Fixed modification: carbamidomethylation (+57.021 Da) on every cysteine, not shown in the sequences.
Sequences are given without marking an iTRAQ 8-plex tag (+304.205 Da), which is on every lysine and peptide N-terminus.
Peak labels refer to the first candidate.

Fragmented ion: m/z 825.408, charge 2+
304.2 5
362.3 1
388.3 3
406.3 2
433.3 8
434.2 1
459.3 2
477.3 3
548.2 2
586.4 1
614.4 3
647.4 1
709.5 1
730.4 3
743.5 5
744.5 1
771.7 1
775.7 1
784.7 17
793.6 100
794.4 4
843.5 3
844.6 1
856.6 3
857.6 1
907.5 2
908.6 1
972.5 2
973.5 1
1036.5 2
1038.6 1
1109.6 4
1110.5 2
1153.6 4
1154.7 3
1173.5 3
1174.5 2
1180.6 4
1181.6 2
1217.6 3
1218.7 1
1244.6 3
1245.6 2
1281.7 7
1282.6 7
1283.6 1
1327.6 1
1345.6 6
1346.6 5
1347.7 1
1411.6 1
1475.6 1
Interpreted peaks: 304.2 y2, 433.3 y3, 907.5 y7, 1036.5 y8, 1173.5 y9, 1244.6 y10, 406.3 b1, 477.3 b2, 614.4 b3, 743.5 b4, 856.6 b5, 1217.6 b8, 459.3 b2-H2O, 586.4 a3, 434.2 y3+i, 744.5 b4+i, 857.6 b5+i, 908.6 y7+i, 1174.5 y9+i, 1218.7 b8+i, 1245.6 y10+i
Top candidate: TAHEIM[+15.9949]VDEER
Match confidence: 0.99
Lower-ranked matches: nothing close
Chemical formula: C61[13C]7H112N19[15N]O25S
Theoretical neutral mass: 1648.8033 Da
Intensity explained: 23%
Bond coverage: 7 of 10
Source protein: Large ribosomal subunit protein uL1m (Mrpl1, D3ZFE9)

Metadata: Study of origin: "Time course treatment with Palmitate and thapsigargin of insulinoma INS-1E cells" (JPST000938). organism=Rattus rattus. Cleavage enzyme: trypsin. Instrument: LTQ Orbitrap Velos; fragmentation: CID. Fragment m/z values are accurate only to about 0.5.